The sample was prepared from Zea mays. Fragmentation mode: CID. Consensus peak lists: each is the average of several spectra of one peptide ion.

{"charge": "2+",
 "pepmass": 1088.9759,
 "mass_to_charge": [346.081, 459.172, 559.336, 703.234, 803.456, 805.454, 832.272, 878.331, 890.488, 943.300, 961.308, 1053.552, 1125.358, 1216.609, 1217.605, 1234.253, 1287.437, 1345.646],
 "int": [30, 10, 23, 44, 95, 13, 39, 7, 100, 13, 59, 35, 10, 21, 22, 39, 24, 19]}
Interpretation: DDDLDEEEYYSPFLGIEK
How sure: firm, 99%
Also possible: none
Theoretical neutral mass: 2175.9372 Da
Intensity explained: 89%
Bonds covered: 9 of 17
Explained peaks: y5 = 559.34 | y7 = 803.46 | y8 = 890.49 | y9 = 1053.55 | y10 = 1216.61 | y11 = 1345.65 | b3 = 346.08 | b4 = 459.17 | b6 = 703.23 | b7 = 832.27 | b8 = 961.31 | b10 = 1287.44 | b8-H2O = 943.30 | y10 13C = 1217.61